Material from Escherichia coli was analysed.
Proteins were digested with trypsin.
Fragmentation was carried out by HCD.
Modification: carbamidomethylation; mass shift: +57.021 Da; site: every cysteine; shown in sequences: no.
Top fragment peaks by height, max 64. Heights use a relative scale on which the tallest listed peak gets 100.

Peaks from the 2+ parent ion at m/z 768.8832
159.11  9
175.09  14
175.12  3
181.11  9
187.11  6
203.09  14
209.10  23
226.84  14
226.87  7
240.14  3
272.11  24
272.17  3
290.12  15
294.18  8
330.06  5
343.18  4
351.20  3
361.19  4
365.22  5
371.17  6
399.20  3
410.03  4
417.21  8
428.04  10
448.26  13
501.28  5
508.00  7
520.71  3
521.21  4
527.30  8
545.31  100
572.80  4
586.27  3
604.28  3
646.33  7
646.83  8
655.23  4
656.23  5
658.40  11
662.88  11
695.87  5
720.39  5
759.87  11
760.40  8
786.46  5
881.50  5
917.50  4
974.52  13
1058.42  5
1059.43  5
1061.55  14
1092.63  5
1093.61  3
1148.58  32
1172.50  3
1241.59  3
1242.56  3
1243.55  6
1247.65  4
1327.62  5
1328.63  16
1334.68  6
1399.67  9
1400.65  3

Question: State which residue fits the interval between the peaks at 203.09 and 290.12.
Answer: gap=87.03; residue=serine (S); residue mass=87.03

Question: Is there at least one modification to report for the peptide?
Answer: No, none.

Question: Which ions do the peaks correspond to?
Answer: y2 (294.18), y3 (351.20), y4 (448.26), y5 (545.31), y6 (658.40), y7 (786.46), y8 (917.50), y9 (974.52), y10 (1061.55), y11 (1148.58), y12 (1247.65), y13 (1334.68), b2 (203.09), b3 (290.12), b3-18 (272.11), b4-18 (371.17), a2 (175.09), p-18(2+) (759.87), int(SV-28) (159.11), int(SV) (187.11), int(LPPG) (365.22), int(PPGF) (399.20)

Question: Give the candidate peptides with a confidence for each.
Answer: MASVSSGMQLPPGFK
Estimated confidence: near certain
Runners-up: none in contention